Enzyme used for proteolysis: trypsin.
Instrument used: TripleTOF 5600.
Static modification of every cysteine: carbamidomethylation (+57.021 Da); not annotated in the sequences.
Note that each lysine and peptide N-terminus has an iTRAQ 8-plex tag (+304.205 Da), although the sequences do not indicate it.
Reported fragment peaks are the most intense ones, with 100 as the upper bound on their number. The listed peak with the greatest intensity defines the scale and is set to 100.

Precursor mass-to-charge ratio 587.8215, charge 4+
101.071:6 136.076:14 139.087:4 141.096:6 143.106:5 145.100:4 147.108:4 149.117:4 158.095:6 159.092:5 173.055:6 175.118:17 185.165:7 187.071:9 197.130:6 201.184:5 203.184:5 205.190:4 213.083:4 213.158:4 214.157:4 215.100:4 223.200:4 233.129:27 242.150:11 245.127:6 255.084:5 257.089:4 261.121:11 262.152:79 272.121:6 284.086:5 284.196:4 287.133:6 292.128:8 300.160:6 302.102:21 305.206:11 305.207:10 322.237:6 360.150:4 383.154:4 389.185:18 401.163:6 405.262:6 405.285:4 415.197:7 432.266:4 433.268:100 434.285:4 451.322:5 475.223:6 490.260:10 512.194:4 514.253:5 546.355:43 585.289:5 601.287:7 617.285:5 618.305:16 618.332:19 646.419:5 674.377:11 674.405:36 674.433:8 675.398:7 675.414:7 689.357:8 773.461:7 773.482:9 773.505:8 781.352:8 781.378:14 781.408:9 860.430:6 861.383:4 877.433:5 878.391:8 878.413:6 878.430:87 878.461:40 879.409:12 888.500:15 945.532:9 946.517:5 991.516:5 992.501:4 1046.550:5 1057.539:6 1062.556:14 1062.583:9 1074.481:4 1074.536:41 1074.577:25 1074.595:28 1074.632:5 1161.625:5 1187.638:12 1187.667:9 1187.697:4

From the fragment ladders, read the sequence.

Precursor (4+) at m/z 587.8215: neutral mass 2347.257 Da.

y-ion series, C-terminus onward, starting at 19.018 (water plus a proton):
y1 175.118: +156.100 = R
y2 262.152: +87.034 = S
y4 490.260: +228.108 = a gap, perhaps D + L/I, or E + V, or M + P
y5 618.332: +128.072 = Q
y6 781.378: +163.046 = Y
y7 878.430: +97.052 = P
y8 991.516: +113.086 = L/I
y9 1062.556: +71.040 = A
y10 1161.625: +99.069 = V
The gap from the last y ion to the whole peptide (MH+) is 1186.64, which corresponds to an unassigned stretch

b fragments, read from the N-terminus, starting with one proton (1.007):
b1 433.268: +432.261 = Q with the terminal +304.21
b2 546.355: +113.087 = L/I
b3 674.405: +128.050 = Q
b4 773.482: +99.077 = V
b5 888.500: +115.018 = D
b6 945.532: +57.032 = G
b7 1074.577: +129.045 = E
b8 1187.667: +113.090 = L/I

Putting the steps together: QLQVDGELVALPYQ<gap 228.108>SR. This is not a full sequence. Read L as L or I.

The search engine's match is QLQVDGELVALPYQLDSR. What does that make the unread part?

The gap of 228.108 is LD, calculated 228.111.
Calculated mass 2347.269 Da; observed 2347.257 Da.

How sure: 99%
Peak assignments: [(101.071, "imm Q"), (136.076, "imm Y"), (158.095, "y1-NH3"), (173.055, "int(DG)"), (175.118, "y1"), (185.165, "int(LV-CO)"), (187.071, "int(GE)"), (213.158, "int(LV)"), (233.129, "int(PY-CO)"), (242.150, "int(LQ)"), (245.127, "y2-NH3"), (261.121, "int(PY)"), (262.152, "y2"), (272.121, "int(VDG)"), (284.196, "int(LVA)"), (292.128, "int(YQ)"), (360.150, "y3-NH3"), (401.163, "int(VDGE)"), (433.268, "b1"), (490.260, "y4"), (546.355, "b2"), (601.287, "y5-NH3"), (618.332, "y5"), (646.419, "a3"), (674.405, "b3"), (675.414, "b3 13C"), (773.482, "b4"), (781.378, "y6"), (860.430, "y7-H2O"), (878.430, "y7"), (888.500, "b5"), (945.532, "b6"), (991.516, "y8"), (1057.539, "b7-NH3"), (1062.556, "y9"), (1074.577, "b7"), (1161.625, "y10"), (1187.667, "b8")]